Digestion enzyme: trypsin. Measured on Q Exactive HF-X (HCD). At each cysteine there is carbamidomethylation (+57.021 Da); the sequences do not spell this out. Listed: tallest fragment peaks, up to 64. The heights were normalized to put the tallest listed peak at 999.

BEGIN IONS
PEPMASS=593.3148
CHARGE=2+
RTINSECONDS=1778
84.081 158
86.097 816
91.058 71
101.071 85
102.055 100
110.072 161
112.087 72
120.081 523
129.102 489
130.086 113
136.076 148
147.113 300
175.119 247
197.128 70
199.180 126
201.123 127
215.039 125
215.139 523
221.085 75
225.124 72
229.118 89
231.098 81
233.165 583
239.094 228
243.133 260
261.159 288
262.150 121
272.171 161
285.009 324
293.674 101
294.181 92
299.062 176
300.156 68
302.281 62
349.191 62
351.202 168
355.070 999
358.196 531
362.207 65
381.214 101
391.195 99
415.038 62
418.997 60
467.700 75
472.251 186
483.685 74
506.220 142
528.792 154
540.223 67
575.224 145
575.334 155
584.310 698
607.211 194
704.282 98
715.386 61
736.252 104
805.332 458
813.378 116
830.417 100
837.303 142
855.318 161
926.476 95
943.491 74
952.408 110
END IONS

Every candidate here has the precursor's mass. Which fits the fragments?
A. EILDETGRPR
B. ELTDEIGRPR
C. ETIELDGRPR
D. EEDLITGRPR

The answer is A. Matching the b and y ions to the spectrum gives 10 for A, 6 for B, 4 for C and 4 for D.

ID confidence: confident
Ion assignments: y1 (175.119), y2 (272.171), y5++ (293.674), y6 (715.386), y6++ (358.196), y7 (830.417), y8 (943.491), y8++ (472.251), y9++ (528.792), b2 (243.133), y6-H2O++ (349.191), y7-NH3 (813.378), y8-NH3 (926.476), b2-H2O (225.124), a1 (102.055), a2 (215.139), p-H2O++ (584.310), immonium L/I (86.097), immonium R-NH3 (112.087)